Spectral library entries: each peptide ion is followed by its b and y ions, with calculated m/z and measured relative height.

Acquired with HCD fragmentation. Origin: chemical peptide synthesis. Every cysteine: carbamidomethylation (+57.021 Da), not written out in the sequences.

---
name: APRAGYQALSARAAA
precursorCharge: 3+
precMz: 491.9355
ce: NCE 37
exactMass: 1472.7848
mz_values: [161.092, 169.097, 308.664, 325.198, 372.693, 388.230, 396.235, 408.212, 453.257, 459.267, 546.299, 616.320, 621.839, 659.383, 701.881, 730.421, 744.379, 815.416]
intensity_values: [2.0, 1.0, 4.0, 3.0, 10.0, 5.0, 2.0, 3.0, 9.0, 18.0, 100.0, 27.0, 3.0, 43.0, 2.0, 30.0, 21.0, 20.0]
ann: ["y2", "b2", "b6(2+)", "b3", "b7(2+)", "y4", "b4", "b8(2+)", "b5", "y5", "y6", "b6", "b12(2+)", "y7", "y14(2+)", "y8", "b7", "b8"]

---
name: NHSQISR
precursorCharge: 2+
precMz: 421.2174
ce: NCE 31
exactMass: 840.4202
mz_values: [175.119, 252.109, 262.151, 339.141, 364.196, 375.235, 503.294, 590.326]
intensity_values: [18.0, 48.0, 9.0, 6.0, 25.0, 7.0, 16.0, 100.0]
ann: ["y1", "b2", "y2", "b3", "y6(2+)", "y3", "y4", "y5"]

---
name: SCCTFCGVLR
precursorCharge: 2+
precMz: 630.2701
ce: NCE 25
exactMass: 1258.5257
mz_values: [175.119, 248.070, 288.203, 408.101, 444.293, 506.739, 586.754, 604.324, 751.392, 852.440, 972.337, 1012.470]
intensity_values: [9.0, 66.0, 8.0, 17.0, 21.0, 21.0, 29.0, 34.0, 34.0, 57.0, 6.0, 100.0]
ann: ["y1", "b2", "y2", "b3", "y4", "y8(2+)", "y9(2+)", "y5", "y6", "y7", "b8", "y8"]

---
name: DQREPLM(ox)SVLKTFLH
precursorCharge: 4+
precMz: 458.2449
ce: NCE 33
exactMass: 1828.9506
mz_values: [156.077, 200.601, 244.093, 259.142, 265.122, 269.161, 313.648, 323.190, 370.190, 379.732, 400.194, 416.229, 429.266, 434.581, 443.708, 472.782, 517.277, 529.237, 529.629, 546.299, 572.315, 602.842, 626.289, 645.372, 651.368, 739.373, 758.456, 944.556]
intensity_values: [100.0, 2.0, 5.0, 2.0, 8.0, 10.0, 13.0, 2.0, 3.0, 4.0, 5.0, 6.0, 2.0, 4.0, 2.0, 14.0, 13.0, 20.0, 7.0, 24.0, 3.0, 4.0, 5.0, 10.0, 4.0, 5.0, 7.0, 1.0]
ann: ["y1", "b3(2+)", "b2", "y4(2+)", "b4(2+)", "y2", "b5(2+)", "y5(2+)", "b6(2+)", "y6(2+)", "b3", "y3", "y7(2+)", "y11(3+)", "b7(2+)", "y8(2+)", "y4", "b4", "y13(3+)", "y9(2+)", "y14(3+)", "y10(2+)", "b5", "y5", "y11(2+)", "b6", "y6", "y8"]

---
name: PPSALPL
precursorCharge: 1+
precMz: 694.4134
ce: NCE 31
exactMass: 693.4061
mz_values: [195.113, 229.155, 282.145, 342.239, 353.182, 466.266, 563.319, 597.361]
intensity_values: [2.0, 14.0, 10.0, 2.0, 48.0, 100.0, 3.0, 4.0]
ann: ["b2", "y2", "b3", "y3", "b4", "b5", "b6", "y6"]

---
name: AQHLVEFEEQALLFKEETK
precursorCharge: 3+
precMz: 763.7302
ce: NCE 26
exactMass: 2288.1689
mz_values: [147.113, 200.103, 248.160, 337.162, 377.203, 391.208, 413.216, 447.750, 450.246, 477.738, 504.292, 506.246, 539.811, 542.259, 549.314, 603.840, 606.288, 634.341, 641.807, 668.361, 678.357, 698.349, 732.883, 754.891, 781.409, 806.417, 825.425, 870.938, 894.493, 920.472, 954.468, 956.994, 977.014, 1007.577, 1021.515, 1045.544, 1072.039, 1078.614, 1083.510, 1206.673, 1211.569, 1282.606, 1335.715, 1395.690, 1464.758, 1655.843]
intensity_values: [11.3, 24.5, 41.5, 58.5, 5.7, 1.9, 3.8, 9.4, 39.6, 5.7, 15.1, 13.2, 11.3, 18.9, 26.4, 11.3, 26.4, 20.8, 35.9, 11.3, 22.6, 11.3, 7.6, 5.7, 58.5, 22.6, 11.3, 43.4, 52.9, 100.0, 17.0, 7.6, 66.1, 28.3, 34.0, 81.2, 5.7, 24.5, 17.0, 7.6, 5.7, 15.1, 5.7, 7.6, 3.8, 3.8]
ann: ["y1", "b2", "y2", "b3", "y3", "y6(2+)", "b7(2+)", "y7(2+)", "b4", "b8(2+)", "y8(2+)", "y4", "y9(2+)", "b9(2+)", "b5", "y10(2+)", "b10(2+)", "y5", "b11(2+)", "y11(2+)", "b6", "b12(2+)", "y12(2+)", "b13(2+)", "y6", "y13(2+)", "b7", "y14(2+)", "y7", "y15(2+)", "b8", "b16(2+)", "y16(2+)", "y8", "b17(2+)", "y17(2+)", "b18(2+)", "y9", "b9", "y10", "b10", "b11", "y11", "b12", "y12", "b14"]

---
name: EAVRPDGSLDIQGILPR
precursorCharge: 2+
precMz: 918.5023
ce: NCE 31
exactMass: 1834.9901
mz_values: [175.119, 201.087, 272.172, 385.256, 456.257, 555.361, 577.296, 668.336, 669.836, 683.420, 690.878, 726.378, 768.928, 796.504, 812.390, 818.462, 853.981, 925.474, 1040.501, 1111.647, 1153.585, 1168.668, 1281.643, 1338.665, 1380.748, 1451.749, 1536.849, 1564.833]
intensity_values: [17.0, 14.0, 22.0, 9.0, 34.0, 9.0, 3.0, 100.0, 11.0, 7.0, 5.0, 3.0, 4.0, 81.0, 3.0, 3.0, 28.0, 5.0, 62.0, 3.0, 6.0, 75.0, 4.0, 14.0, 48.0, 7.0, 9.0, 11.0]
ann: ["y1", "b2", "y2", "y3", "b4", "y5", "b11(2+)", "b6", "b13(2+)", "y6", "y13(2+)", "b14(2+)", "y14(2+)", "y7", "b8", "y15(2+)", "y16(2+)", "b9", "b10", "y10", "b11", "y11", "b12", "b13", "y13", "b14", "y14", "b15"]

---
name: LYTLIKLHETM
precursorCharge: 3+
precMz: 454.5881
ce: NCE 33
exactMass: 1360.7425
mz_values: [150.058, 251.106, 277.155, 378.202, 379.697, 380.149, 436.239, 491.286, 491.808, 492.781, 517.208, 543.305, 624.836, 630.292, 732.465, 758.387, 871.471, 984.555, 1085.602]
intensity_values: [100.0, 80.4, 39.1, 30.4, 8.7, 4.3, 26.1, 15.2, 4.3, 30.4, 63.0, 58.7, 26.1, 32.6, 8.7, 84.8, 84.8, 32.6, 10.9]
ann: ["y1", "y2", "b2", "b3", "y6(2+)", "y3", "y7(2+)", "b4", "b8(2+)", "y8(2+)", "y4", "y9(2+)", "y10(2+)", "y5", "b6", "y6", "y7", "y8", "y9"]

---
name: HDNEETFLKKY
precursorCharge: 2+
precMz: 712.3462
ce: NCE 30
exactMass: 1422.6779
mz_values: [253.093, 310.176, 367.136, 438.271, 496.179, 621.809, 625.221, 726.269, 873.337, 986.421, 1114.516, 1171.599, 1286.626]
intensity_values: [39.0, 77.0, 8.0, 22.0, 7.0, 100.0, 11.0, 13.0, 36.0, 73.0, 27.0, 17.0, 15.0]
ann: ["b2", "y2", "b3", "y3", "b4", "b10(2+)", "b5", "b6", "b7", "b8", "b9", "y9", "y10"]

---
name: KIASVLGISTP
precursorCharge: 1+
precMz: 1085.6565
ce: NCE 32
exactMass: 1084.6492
mz_values: [116.071, 217.118, 242.186, 313.223, 400.255, 499.324, 587.340, 612.408, 669.429, 782.513, 869.545, 970.593]
intensity_values: [3.0, 2.0, 5.0, 10.0, 11.0, 50.0, 2.0, 59.0, 60.0, 100.0, 34.0, 43.0]
ann: ["y1", "y2", "b2", "b3", "b4", "b5", "y6", "b6", "b7", "b8", "b9", "b10"]

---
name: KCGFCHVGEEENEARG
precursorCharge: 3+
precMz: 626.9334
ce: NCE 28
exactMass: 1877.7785
mz_values: [232.140, 289.133, 303.178, 395.660, 432.220, 445.194, 473.705, 493.223, 538.226, 545.244, 546.263, 602.747, 613.773, 653.253, 667.269, 675.306, 693.789, 724.290, 767.323, 788.811, 790.312, 795.834, 804.348, 875.849, 933.391, 990.412, 1089.481]
intensity_values: [2.0, 7.0, 19.0, 72.0, 5.0, 52.0, 14.0, 1.0, 22.0, 15.0, 17.0, 18.0, 9.0, 15.0, 11.0, 18.0, 8.0, 4.0, 4.0, 16.0, 34.0, 41.0, 20.0, 100.0, 12.0, 91.0, 14.0]
ann: ["y2", "b2", "y3", "b6(2+)", "y4", "b7(2+)", "b8(2+)", "b4", "b9(2+)", "y10(2+)", "y5", "b10(2+)", "y11(2+)", "b5", "b11(2+)", "y6", "y12(2+)", "b12(2+)", "y13(2+)", "b13(2+)", "b6", "y14(2+)", "y7", "y15(2+)", "y8", "y9", "y10"]

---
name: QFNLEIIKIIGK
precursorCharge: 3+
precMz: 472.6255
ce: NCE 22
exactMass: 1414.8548
mz_values: [147.113, 204.134, 276.134, 279.702, 317.218, 336.244, 392.786, 430.302, 457.308, 503.261, 513.850, 558.397, 570.871, 632.304, 635.382, 644.405, 671.481, 745.388, 784.565, 913.608]
intensity_values: [3.0, 9.0, 7.0, 22.0, 8.0, 15.0, 46.0, 12.0, 100.0, 2.0, 54.0, 10.0, 96.0, 4.0, 3.0, 19.0, 9.0, 2.0, 5.0, 4.0]
ann: ["y1", "y2", "b2", "y5(2+)", "y3", "y6(2+)", "y7(2+)", "y4", "y8(2+)", "b4", "y9(2+)", "y5", "y10(2+)", "b5", "b11(2+)", "y11(2+)", "y6", "b6", "y7", "y8"]